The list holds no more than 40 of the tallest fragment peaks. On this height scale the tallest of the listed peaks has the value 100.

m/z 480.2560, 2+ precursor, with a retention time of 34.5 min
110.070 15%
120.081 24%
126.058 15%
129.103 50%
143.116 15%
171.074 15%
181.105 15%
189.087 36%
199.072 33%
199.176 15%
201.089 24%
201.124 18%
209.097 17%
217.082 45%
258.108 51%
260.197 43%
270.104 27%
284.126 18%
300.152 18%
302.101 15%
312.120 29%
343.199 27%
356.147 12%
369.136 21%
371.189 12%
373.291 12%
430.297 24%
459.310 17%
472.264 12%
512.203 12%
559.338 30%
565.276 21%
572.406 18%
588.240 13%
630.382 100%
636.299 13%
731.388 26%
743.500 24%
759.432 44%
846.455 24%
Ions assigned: y1-18 at 129.103, b2 at 201.089, internal AEG at 258.108, y2 at 260.197, b3-18 at 312.120, y4 at 430.297, b5-18 at 512.203, y5 at 559.338, y6 at 630.382, y7 at 759.432, y8 at 846.455
Candidate sequences:
* [Acetyl]-ASEAEGLLK	confident
Modified residues: acetylation on the N-terminus
Molecular formula: C41H70N10O16
Intensity explained: 43%
Neutral mass: 958.497 Da
Stretches of unproven order: G6-L7, L8-K9

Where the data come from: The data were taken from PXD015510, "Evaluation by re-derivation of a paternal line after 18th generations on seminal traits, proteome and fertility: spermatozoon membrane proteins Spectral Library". The sample analysed here came from Oryctolagus cuniculus cuniculus. Sample conditions: strain: paternal line R; material: spermatozoa. The digestion used trypsin. Tandem mass spectra were obtained on TripleTOF 5600.